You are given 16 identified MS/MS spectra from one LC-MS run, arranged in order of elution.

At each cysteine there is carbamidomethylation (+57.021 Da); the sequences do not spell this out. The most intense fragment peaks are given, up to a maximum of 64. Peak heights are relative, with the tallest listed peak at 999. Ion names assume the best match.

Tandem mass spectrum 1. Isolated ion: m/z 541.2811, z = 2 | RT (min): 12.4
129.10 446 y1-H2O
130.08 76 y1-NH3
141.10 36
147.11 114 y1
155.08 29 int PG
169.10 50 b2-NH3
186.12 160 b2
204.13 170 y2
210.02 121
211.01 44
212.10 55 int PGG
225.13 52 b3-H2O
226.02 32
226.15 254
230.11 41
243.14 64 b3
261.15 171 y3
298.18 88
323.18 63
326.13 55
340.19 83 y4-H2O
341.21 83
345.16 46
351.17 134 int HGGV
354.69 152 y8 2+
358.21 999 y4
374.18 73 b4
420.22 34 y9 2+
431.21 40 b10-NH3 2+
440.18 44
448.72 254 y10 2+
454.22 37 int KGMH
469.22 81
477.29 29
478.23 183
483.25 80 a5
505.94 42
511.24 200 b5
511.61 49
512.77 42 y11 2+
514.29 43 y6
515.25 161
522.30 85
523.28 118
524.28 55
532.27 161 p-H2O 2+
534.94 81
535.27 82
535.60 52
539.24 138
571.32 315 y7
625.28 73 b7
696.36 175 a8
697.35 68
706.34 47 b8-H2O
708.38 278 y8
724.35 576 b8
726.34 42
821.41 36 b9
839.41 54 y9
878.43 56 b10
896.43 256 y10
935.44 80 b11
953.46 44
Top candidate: GKGMHGGVPGGK [high]

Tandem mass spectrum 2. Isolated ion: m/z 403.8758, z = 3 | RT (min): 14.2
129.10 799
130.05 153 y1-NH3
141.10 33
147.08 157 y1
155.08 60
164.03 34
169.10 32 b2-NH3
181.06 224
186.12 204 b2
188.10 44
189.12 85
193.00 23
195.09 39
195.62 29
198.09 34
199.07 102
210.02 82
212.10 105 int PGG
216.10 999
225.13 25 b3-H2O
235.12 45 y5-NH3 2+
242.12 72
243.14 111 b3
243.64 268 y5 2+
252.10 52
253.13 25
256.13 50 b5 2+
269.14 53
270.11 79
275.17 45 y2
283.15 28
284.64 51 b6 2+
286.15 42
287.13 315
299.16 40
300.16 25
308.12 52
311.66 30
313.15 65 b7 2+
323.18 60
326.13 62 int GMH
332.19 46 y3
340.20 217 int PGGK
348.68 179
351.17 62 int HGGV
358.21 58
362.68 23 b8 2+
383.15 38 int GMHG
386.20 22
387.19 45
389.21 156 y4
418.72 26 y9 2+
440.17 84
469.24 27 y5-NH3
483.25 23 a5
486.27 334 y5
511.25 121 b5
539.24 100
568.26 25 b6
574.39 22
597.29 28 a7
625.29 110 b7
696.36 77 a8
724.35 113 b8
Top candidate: GKGMHGGVPGGKQ [high]

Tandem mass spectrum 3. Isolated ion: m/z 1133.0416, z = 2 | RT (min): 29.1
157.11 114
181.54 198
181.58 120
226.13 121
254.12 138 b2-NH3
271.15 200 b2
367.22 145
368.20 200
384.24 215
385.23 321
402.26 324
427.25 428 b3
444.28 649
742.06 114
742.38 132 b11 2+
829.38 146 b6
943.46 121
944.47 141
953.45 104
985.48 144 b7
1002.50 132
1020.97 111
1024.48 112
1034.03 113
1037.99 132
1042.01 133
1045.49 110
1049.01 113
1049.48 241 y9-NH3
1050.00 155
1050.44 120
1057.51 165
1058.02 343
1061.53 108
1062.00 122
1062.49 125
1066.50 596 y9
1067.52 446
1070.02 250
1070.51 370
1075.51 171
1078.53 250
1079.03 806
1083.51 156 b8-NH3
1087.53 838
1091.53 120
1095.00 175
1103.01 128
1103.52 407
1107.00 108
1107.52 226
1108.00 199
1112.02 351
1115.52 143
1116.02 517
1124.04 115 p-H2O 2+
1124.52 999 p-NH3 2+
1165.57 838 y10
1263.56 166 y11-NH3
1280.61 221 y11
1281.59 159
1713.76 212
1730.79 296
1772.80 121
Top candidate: RNRCQNRDVRQYVQGCGV [fairly high]

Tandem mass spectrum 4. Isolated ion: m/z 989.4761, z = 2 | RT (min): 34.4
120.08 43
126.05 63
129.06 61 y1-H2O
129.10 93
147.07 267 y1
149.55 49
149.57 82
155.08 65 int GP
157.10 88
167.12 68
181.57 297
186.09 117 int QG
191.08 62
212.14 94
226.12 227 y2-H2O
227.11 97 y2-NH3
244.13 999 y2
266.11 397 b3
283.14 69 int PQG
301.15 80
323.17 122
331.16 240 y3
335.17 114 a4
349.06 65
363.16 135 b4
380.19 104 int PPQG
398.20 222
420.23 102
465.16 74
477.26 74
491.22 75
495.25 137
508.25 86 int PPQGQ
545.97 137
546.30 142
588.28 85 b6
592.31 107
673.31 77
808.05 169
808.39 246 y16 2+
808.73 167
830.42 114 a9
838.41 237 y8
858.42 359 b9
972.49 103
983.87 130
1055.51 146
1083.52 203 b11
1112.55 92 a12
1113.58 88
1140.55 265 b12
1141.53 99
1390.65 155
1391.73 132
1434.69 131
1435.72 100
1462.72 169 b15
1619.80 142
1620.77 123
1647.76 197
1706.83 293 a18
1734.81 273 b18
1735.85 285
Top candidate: [-17.0265]-QGPPPQGGRPQGPPQGQSPQ [high]

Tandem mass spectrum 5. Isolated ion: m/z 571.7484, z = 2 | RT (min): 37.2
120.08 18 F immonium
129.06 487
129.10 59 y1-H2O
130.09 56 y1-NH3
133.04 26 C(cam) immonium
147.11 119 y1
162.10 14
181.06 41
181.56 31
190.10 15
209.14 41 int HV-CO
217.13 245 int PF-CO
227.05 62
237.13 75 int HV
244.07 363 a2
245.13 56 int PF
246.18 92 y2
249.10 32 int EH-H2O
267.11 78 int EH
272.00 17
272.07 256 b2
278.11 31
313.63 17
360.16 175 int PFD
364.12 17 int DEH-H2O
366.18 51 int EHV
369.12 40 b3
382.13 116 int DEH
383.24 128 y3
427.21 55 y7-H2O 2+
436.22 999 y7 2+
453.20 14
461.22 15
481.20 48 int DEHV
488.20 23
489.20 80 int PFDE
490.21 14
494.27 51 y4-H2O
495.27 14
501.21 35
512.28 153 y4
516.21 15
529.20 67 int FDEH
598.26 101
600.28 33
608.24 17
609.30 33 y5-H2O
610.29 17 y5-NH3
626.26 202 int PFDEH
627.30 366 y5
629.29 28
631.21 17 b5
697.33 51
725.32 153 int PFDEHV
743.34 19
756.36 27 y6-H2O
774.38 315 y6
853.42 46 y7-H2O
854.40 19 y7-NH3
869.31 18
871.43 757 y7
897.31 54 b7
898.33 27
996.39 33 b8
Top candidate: [-17.0265]-QCPFDEHVK [high]

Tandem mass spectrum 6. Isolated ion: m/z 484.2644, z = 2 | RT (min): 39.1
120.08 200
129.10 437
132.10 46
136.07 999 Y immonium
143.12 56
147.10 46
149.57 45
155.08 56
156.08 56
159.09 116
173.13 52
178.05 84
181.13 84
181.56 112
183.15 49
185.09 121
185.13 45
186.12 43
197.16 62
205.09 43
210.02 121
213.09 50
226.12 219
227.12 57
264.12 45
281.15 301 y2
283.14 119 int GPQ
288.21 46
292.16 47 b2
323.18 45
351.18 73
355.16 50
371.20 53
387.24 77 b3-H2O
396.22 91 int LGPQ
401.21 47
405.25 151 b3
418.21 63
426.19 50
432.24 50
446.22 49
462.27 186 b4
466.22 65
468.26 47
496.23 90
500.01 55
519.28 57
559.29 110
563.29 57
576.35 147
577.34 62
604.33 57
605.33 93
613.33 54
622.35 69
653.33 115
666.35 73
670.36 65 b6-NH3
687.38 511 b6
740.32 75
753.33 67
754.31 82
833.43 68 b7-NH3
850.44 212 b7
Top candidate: KYLGPQYV [high]

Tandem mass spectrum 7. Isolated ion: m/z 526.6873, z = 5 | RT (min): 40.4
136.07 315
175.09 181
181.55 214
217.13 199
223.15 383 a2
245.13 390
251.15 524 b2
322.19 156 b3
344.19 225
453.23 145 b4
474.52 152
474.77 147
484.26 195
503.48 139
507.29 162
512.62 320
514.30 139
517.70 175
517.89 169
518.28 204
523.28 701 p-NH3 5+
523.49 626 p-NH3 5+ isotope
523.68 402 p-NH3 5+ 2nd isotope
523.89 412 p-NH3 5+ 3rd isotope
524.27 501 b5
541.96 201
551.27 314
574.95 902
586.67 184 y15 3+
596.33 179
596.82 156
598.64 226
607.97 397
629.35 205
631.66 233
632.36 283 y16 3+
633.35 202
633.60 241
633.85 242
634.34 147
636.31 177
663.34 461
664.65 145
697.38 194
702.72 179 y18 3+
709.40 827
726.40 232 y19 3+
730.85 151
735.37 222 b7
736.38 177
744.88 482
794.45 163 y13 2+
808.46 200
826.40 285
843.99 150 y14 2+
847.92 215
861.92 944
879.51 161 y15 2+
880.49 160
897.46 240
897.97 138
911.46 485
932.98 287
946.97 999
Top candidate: HLAMAPNHAVVSRMDKVERLKQV [fairly high]

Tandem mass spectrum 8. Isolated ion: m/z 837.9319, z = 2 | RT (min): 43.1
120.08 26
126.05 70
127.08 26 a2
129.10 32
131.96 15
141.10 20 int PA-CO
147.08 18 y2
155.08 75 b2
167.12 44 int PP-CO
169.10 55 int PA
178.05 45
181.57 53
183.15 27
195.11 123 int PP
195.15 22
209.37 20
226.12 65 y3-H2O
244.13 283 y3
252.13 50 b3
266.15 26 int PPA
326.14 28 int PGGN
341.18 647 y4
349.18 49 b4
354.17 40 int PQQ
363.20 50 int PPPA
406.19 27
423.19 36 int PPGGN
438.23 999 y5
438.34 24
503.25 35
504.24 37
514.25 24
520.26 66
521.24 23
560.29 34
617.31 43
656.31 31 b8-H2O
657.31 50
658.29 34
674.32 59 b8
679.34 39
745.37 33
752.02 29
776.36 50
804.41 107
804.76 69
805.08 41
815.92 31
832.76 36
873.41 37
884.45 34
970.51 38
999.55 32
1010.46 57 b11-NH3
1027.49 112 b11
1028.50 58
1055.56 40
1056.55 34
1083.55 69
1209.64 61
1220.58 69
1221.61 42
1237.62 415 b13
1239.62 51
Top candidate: GPPPPGGNPQQPLPPPAG [high]

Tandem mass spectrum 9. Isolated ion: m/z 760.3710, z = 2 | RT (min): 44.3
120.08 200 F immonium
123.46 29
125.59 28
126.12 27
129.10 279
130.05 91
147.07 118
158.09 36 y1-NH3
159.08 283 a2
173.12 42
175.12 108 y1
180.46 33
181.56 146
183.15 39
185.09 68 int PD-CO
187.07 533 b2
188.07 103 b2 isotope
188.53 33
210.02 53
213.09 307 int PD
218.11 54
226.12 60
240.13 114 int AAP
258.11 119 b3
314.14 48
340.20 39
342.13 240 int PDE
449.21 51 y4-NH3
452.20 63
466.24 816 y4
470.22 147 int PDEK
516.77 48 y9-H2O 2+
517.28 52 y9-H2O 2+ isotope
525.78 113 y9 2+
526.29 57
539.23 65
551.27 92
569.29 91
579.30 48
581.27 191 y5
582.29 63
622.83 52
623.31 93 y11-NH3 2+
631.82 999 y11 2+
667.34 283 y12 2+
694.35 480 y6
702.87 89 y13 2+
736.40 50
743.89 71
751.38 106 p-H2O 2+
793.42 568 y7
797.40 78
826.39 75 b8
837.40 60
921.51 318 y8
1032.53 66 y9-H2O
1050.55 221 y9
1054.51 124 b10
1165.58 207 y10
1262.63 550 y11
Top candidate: DAAPDEKVLDSGFR [high]

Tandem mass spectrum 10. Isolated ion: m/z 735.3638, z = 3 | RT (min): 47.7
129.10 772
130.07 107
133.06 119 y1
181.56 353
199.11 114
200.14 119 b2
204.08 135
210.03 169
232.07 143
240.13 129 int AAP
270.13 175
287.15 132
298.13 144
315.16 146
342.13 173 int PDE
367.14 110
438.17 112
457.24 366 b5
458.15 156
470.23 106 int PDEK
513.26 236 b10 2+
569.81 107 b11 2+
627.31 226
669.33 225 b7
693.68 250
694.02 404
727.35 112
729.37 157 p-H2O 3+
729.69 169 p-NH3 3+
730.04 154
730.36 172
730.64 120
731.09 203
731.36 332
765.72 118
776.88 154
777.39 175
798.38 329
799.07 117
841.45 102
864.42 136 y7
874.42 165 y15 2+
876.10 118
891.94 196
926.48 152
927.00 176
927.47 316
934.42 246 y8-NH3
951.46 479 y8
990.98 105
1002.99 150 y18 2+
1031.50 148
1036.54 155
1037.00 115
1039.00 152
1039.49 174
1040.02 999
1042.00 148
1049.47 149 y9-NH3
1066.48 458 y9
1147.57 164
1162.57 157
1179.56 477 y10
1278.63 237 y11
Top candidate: KADAAPDEKVLDSGFREIEN [fairly high]

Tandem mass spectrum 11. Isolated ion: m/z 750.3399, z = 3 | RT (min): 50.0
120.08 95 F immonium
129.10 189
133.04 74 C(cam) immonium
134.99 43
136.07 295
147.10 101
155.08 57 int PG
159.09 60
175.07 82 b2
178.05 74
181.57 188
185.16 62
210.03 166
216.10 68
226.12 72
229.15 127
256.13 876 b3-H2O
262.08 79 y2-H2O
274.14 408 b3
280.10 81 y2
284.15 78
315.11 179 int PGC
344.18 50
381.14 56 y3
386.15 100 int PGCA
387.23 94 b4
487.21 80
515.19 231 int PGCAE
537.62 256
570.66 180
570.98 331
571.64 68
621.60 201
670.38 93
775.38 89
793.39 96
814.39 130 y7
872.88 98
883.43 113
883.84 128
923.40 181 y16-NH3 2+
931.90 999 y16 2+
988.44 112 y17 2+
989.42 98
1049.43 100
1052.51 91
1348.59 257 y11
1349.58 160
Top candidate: SSVLPGCAEPWNHGKTFTCT [fairly high]

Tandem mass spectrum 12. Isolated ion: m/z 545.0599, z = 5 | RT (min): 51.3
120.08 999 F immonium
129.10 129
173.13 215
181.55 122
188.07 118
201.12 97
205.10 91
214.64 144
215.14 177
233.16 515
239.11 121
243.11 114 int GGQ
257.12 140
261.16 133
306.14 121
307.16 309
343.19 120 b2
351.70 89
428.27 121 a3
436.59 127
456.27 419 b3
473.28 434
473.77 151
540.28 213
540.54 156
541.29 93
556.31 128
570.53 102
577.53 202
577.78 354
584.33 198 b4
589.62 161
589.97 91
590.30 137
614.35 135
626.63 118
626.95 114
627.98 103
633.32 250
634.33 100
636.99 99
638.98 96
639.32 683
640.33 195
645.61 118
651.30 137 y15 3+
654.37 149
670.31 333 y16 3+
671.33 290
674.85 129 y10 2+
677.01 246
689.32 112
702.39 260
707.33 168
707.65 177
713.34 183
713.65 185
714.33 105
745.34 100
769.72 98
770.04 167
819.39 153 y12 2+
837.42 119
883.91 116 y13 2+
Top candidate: RWLQEGGQECECKDWFLRAPR [fairly high]

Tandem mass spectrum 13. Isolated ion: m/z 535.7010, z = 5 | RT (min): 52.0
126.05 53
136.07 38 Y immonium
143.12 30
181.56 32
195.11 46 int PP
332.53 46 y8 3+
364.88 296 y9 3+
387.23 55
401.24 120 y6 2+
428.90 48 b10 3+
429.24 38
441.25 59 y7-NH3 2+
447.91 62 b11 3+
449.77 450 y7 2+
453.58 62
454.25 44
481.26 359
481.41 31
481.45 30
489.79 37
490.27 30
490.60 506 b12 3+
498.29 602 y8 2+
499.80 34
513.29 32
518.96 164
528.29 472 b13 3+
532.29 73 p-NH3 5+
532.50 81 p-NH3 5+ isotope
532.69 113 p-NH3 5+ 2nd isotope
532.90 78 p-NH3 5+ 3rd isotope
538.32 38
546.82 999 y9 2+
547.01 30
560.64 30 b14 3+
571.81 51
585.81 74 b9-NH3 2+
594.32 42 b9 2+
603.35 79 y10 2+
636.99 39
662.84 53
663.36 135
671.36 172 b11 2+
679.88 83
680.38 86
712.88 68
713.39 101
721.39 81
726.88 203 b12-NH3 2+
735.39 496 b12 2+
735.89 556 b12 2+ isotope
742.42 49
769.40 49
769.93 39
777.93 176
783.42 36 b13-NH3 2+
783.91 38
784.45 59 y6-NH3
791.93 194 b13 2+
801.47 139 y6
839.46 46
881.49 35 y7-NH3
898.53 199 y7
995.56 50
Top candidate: [-17.0265]-QRFSRRPYLPGQLPPPPLYRPR [fairly high]

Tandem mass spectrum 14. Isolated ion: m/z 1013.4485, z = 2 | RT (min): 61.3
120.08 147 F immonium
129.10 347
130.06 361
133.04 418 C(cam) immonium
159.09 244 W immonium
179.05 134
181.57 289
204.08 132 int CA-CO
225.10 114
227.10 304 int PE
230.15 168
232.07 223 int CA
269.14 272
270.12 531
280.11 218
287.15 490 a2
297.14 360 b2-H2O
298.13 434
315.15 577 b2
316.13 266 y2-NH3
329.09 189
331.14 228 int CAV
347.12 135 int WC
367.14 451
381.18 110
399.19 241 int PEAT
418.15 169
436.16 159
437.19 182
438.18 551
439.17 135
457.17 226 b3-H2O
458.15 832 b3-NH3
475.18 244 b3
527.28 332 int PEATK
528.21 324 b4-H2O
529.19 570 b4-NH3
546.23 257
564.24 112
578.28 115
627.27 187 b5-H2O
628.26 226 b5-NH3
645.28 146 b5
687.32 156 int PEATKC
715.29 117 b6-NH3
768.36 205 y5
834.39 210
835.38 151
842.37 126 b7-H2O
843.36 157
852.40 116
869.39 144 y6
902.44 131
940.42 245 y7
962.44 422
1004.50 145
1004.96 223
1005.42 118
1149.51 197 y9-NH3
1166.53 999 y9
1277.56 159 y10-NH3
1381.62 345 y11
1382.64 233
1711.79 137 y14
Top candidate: QWCAVSQPEATKCFQW [fairly high]

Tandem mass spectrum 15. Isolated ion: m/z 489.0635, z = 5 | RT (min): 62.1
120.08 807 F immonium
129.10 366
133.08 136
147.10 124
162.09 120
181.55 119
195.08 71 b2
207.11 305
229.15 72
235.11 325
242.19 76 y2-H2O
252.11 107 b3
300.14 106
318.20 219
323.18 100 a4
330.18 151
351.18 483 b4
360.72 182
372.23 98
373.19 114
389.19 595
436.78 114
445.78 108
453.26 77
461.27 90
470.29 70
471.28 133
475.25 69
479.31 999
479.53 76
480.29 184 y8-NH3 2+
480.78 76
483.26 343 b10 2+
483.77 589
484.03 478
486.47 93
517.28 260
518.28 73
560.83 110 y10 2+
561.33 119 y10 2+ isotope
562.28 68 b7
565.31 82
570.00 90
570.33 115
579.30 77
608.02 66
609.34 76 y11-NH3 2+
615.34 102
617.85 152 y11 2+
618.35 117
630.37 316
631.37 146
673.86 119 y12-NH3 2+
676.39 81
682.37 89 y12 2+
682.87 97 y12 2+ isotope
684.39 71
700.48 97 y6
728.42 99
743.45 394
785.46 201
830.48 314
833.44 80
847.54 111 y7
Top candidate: HGGVPGGKQFIENGSEFAQKLLK [fairly high]

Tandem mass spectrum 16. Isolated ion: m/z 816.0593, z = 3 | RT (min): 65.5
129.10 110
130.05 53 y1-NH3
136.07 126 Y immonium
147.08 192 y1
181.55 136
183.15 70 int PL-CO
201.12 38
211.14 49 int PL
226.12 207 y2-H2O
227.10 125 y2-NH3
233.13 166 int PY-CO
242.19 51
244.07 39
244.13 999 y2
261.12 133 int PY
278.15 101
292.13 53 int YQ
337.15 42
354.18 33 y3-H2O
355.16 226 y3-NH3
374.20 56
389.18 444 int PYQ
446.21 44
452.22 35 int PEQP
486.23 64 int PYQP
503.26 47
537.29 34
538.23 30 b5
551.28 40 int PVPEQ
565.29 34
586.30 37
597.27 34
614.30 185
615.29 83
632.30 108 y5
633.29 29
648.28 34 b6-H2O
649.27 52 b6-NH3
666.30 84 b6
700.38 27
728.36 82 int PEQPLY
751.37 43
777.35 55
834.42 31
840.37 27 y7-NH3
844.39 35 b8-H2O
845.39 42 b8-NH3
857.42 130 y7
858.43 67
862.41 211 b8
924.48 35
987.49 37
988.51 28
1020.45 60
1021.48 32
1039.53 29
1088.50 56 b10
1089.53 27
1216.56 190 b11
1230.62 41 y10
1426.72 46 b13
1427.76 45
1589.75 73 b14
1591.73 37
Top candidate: GYGPYQPVPEQPLYPQPYQPQ [high]

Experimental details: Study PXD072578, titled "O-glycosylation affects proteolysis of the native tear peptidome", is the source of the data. Sample organism: Homo sapiens. Tear proteins reduced (DTT) and alkylated (IAA), passed through 10 kDa filter; filtrate peptides desalted on Strata-X SPE; nanoLC on Ultimate3000 with Orbitrap Eclipse, HCD-product-dependent ETD/EThcD; Byonic search. The sample: material: tear fluid; extract: endogenous peptides (10 kDa filtrate). Prep note: protease digestion skipped. The measurements used Orbitrap Eclipse as the mass spectrometer and HCD for fragmentation.